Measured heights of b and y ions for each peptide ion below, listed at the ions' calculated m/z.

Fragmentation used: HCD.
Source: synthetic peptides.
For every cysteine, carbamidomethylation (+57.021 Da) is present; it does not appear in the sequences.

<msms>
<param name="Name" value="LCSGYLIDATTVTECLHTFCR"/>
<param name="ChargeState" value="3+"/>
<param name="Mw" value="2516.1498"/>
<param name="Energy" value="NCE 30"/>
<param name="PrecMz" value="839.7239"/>
<peak_mz>175.119 274.122 335.150 361.154 418.175 482.218 581.239 583.266 612.268 694.323 712.326 720.325 762.850 798.369 807.407 833.409 855.882 912.424 968.966 993.439 1050.498 1079.009 1122.525 1223.530 1322.598 1423.646 1524.725 1595.730 1710.757</peak_mz>
<I>18 86 7 12 5 24 25 45 22 17 25 49 32 45 5 16 82 90 65 37 13 21 100 91 26 31 18 7 20</I>
<ann>"y1" "b2" "y2" "b3" "b4" "y3" "b5" "y4" "y9(2+)" "b6" "y11(2+)" "y5" "y12(2+)" "y13(2+)" "b7" "y6" "y14(2+)" "y15(2+)" "y16(2+)" "y7" "y17(2+)" "y18(2+)" "y19(2+)" "y9" "y10" "y11" "b14" "y13" "y14"</ann>
</msms>

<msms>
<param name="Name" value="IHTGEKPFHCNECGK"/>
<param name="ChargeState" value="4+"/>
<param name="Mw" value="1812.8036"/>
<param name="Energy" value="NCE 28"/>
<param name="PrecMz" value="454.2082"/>
<peak_mz>147.113 204.134 251.150 333.682 349.851 352.198 364.165 383.492 384.144 403.194 409.219 426.190 441.208 452.674 455.743 484.223 488.212 493.208 521.894 524.272 526.208 537.566 538.262 556.573 567.580 574.734 607.250 638.782 661.309 666.357 703.303 725.830 731.814 767.281 782.338 904.340 1051.408 1148.461</peak_mz>
<I>5 7 39 2 3 6 13 26 15 2 3 34 4 20 4 4 9 8 68 7 11 2 16 4 100 87 13 8 1 4 3 2 15 19 11 7 1 4</I>
<ann>"y1" "y2" "b2" "b6(2+)" "b9(3+)" "b3" "y3" "y9(3+)" "y6(2+)" "b10(3+)" "b4" "y10(3+)" "b11(3+)" "y7(2+)" "b8(2+)" "b12(3+)" "y12(3+)" "y4" "y13(3+)" "b9(2+)" "y8(2+)" "b13(3+)" "b5" "b14(3+)" "y14(3+)" "y9(2+)" "y5" "y10(2+)" "b11(2+)" "b6" "y11(2+)" "b12(2+)" "y12(2+)" "y6" "y13(2+)" "y7" "y8" "y9"</ann>
</msms>

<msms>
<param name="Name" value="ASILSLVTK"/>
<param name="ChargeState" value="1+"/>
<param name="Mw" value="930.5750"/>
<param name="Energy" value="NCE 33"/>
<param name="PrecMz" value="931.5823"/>
<peak_mz>147.113 159.076 248.160 272.160 347.229 385.245 460.313 472.277 547.345 585.361 660.429 684.429 773.513 785.477 860.545</peak_mz>
<I>18 4 69 67 88 71 69 92 100 59 49 22 12 10 2</I>
<ann>"y1" "b2" "y2" "b3" "y3" "b4" "y4" "b5" "y5" "b6" "y6" "b7" "y7" "b8" "y8"</ann>
</msms>

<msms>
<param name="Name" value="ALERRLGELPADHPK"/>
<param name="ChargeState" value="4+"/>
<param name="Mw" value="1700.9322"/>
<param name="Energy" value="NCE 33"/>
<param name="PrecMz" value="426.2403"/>
<peak_mz>147.113 191.116 244.166 313.690 332.674 381.224 398.743 463.264 496.251 519.806 567.289 603.851 661.365 664.341</peak_mz>
<I>3 2 16 1 7 5 5 100 7 30 12 2 13 7</I>
<ann>"y1" "y3(2+)" "y2" "b5(2+)" "y6(2+)" "y3" "b7(2+)" "b8(2+)" "y4" "b9(2+)" "y5" "b11(2+)" "b12(2+)" "y6"</ann>
</msms>

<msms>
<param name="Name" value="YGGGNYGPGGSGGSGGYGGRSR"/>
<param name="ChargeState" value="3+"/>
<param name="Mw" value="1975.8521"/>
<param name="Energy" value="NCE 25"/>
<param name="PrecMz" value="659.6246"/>
<peak_mz>221.092 278.114 335.135 449.178 505.742 549.258 577.768 606.279 612.241 654.806 669.263 683.316 764.848 821.869 850.380 878.891 907.402</peak_mz>
<I>6 3 2 6 3 4 6 5 5 61 2 100 33 11 8 15 21</I>
<ann>"b2" "b3" "b4" "b5" "y11(2+)" "y12(2+)" "y13(2+)" "y14(2+)" "b6" "y15(2+)" "b7" "y16(2+)" "y17(2+)" "y18(2+)" "y19(2+)" "y20(2+)" "y21(2+)"</ann>
</msms>

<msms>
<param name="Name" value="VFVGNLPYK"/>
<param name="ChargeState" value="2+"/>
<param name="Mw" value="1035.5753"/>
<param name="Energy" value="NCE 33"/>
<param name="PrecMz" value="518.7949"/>
<peak_mz>147.113 247.144 310.176 395.727 407.229 520.313 634.356 691.377 790.446 937.514</peak_mz>
<I>12 49 8 1 94 10 6 68 100 25</I>
<ann>"y1" "b2" "y2" "y7(2+)" "y3" "y4" "y5" "y6" "y7" "y8"</ann>
</msms>

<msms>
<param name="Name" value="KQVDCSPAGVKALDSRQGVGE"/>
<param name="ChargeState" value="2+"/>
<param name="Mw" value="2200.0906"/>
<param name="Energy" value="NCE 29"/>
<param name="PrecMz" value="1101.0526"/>
<peak_mz>257.161 356.229 471.256 489.230 631.287 645.331 718.319 732.363 742.397 785.913 815.372 847.390 856.941 865.928 886.409 920.970 923.442 943.430 949.481 960.474 972.976 999.015 1027.526 1031.512 1037.005 1042.499 1159.607 1170.594 1241.631 1258.675 1315.696 1354.715 1386.734 1469.742 1483.786</peak_mz>
<I>3 10 31 3 6 4 21 100 7 3 2 13 5 26 8 8 13 4 4 11 27 22 8 21 24 15 19 7 3 4 7 3 3 12 12</I>
<ann>"b2" "b3" "b4" "y5" "b5" "y6" "b6" "y7" "y15(2+)" "y16(2+)" "b7" "y8" "b16(2+)" "y17(2+)" "b8" "b17(2+)" "y18(2+)" "b9" "b18(2+)" "y9" "y19(2+)" "b19(2+)" "b20(2+)" "y10" "y20(2+)" "b10" "y11" "b11" "b12" "y12" "y13" "b13" "y14" "b14" "y15"</ann>
</msms>

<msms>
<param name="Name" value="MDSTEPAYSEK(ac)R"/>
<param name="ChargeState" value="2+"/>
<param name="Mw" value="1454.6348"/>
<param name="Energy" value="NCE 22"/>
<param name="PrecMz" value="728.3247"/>
<peak_mz>175.119 247.075 334.107 345.224 435.154 446.730 474.267 511.251 561.299 564.197 605.291 662.804 724.362 732.287 795.400 892.452 895.350 1021.495 1122.543 1209.575 1324.602</peak_mz>
<I>2 5 4 2 3 8 2 2 11 26 5 1 7 2 3 100 4 9 4 4 2</I>
<ann>"y1" "b2" "b3" "y2" "b4" "y7(2+)" "y3" "y8(2+)" "y4" "b5" "y10(2+)" "y11(2+)" "y5" "b7" "y6" "y7" "b8" "y8" "y9" "y10" "y11"</ann>
</msms>

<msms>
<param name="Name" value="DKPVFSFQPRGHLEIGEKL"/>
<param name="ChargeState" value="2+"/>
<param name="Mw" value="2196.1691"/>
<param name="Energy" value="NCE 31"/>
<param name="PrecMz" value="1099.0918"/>
<peak_mz>260.197 446.261 559.345 819.923 969.497 977.531 1033.545 1248.706</peak_mz>
<I>22 22 22 11 22 100 44 22</I>
<ann>"y2" "y4" "y5" "b14(2+)" "b17(2+)" "y17(2+)" "b18(2+)" "y11"</ann>
</msms>

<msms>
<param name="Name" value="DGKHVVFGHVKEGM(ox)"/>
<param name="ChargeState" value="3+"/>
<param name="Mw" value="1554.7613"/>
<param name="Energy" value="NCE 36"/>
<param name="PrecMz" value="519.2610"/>
<peak_mz>166.053 173.056 219.608 223.075 269.143 301.151 318.677 352.117 358.673 387.184 392.211 420.722 438.210 460.718 480.212 489.251 510.253 537.278 538.785 559.787 579.281 602.833 628.316 636.346 667.354 692.364 695.865 716.340 773.361 783.415 840.436 920.429 977.495 1019.498 1076.564 1118.566</peak_mz>
<I>100 5 3 18 8 11 10 8 60 26 7 4 26 40 51 40 23 52 7 33 62 4 56 25 4 1 8 14 21 4 8 14 3 14 1 1</I>
<ann>"y1" "b2" "b4(2+)" "y2" "b5(2+)" "b3" "b6(2+)" "y3" "y6(2+)" "y7(2+)" "b7(2+)" "b8(2+)" "b4" "y8(2+)" "y4" "b9(2+)" "y9(2+)" "b5" "b10(2+)" "y10(2+)" "y5" "b11(2+)" "y11(2+)" "b6" "b12(2+)" "y12(2+)" "b13(2+)" "y6" "y7" "b7" "b8" "y8" "b9" "y9" "b10" "y10"</ann>
</msms>

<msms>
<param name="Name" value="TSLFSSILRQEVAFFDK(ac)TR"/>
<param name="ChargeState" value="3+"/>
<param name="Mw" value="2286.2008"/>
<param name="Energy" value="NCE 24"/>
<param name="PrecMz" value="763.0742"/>
<peak_mz>189.087 302.171 428.222 446.272 449.239 561.299 567.319 631.841 681.375 708.367 716.893 719.875 776.418 790.428 832.960 855.436 876.476 919.992 926.473 993.526 1025.542 1050.068 1093.584 1262.674</peak_mz>
<I>9 14 6 6 5 11 2 26 15 30 12 9 15 2 10 27 33 69 32 100 8 21 3 2</I>
<ann>"b2" "b3" "y6(2+)" "y3" "b4" "y4" "b10(2+)" "b11(2+)" "b12(2+)" "y5" "b13(2+)" "y11(2+)" "y12(2+)" "b14(2+)" "y13(2+)" "y6" "y14(2+)" "y15(2+)" "y7" "y16(2+)" "y8" "y17(2+)" "y18(2+)" "b11"</ann>
</msms>

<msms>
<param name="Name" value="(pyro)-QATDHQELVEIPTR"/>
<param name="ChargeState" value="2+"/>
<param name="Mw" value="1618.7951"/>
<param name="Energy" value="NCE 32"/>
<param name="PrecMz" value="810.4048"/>
<peak_mz>175.119 183.076 276.167 284.124 373.219 399.151 486.303 536.210 611.333 615.346 664.269 668.846 714.414 719.370 793.311 827.499 906.395 956.541 1005.464 1084.600 1134.506 1221.659 1247.590 1336.686</peak_mz>
<I>19 1 3 2 100 1 65 57 39 45 48 6 46 5 52 47 35 73 20 64 32 6 13 2</I>
<ann>"y1" "b2" "y2" "b3" "y3" "b4" "y4" "b5" "y10(2+)" "y5" "b6" "y11(2+)" "y6" "y12(2+)" "b7" "y7" "b8" "y8" "b9" "y9" "b10" "y10" "b11" "y11"</ann>
</msms>